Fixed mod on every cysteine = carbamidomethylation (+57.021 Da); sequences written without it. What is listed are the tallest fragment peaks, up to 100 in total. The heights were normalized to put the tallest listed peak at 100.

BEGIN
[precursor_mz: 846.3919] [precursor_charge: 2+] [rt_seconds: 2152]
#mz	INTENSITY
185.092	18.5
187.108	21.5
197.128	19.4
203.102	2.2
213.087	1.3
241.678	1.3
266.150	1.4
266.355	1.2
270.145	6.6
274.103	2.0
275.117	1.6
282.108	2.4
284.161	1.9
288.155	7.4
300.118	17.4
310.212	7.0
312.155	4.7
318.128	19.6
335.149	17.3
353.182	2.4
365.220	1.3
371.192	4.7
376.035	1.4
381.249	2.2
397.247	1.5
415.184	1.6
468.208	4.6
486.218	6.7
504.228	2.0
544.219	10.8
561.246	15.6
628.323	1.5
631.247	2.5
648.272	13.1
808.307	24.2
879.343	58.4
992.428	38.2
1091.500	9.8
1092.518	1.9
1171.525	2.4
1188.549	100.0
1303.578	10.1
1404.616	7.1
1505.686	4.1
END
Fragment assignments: y2 +CR 335.15, y4 +PE 561.25, y5 +S 648.27, y6 +C 808.31, y7 +A 879.34, y8 +I 992.43, y9 +V 1091.50, y10 +P 1188.55, y11 +D 1303.58, y12 +T 1404.62, y13 +T 1505.69, b2 +SV 187.11, b3 +T 288.16, b5 +TD 504.23, y4-17 544.22, y5-17 631.25, y10-17 1171.53, b3-18 270.15, b4-18 371.19, b5-18 486.22, int(SP) 185.09, int(PV) 197.13, int(TT) 203.10, int(DP) 213.09, int(TTD-18) 300.12, int(PVI) 310.21, int(DPV) 312.16, int(TTD) 318.13, int(PVIA) 381.25, int(TTDP) 415.18
Hits:
#1 SVTTDPVIACSPECR: 0.99
Modifications: only the fixed ones
Elemental formula: C68H114N20O26S2
Calculated monoisotopic mass: 1690.7655 Da
Cleavages seen: 11 of 14
Species: Leishmania mexicana
Measured neutral mass: 1690.769 Da
Residues whose order the peaks leave open: S1-V2, P12-E13, C14-R15

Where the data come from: The sample was taken from Leishmania mexicana MHOM/GT/2001/U1103. Recorded for this sample: strain: MHOM/GT/2001/U1103 Cas9 T7; material: flagellar skeletons (axonemes) of promastigotes; genotype: parental (Cas9 T7); extract: detergent- and salt-insoluble flagellar skeleton fraction. The proteins were cleaved with trypsin. Mass spectrometer: Q Exactive. Fragmentation method: HCD.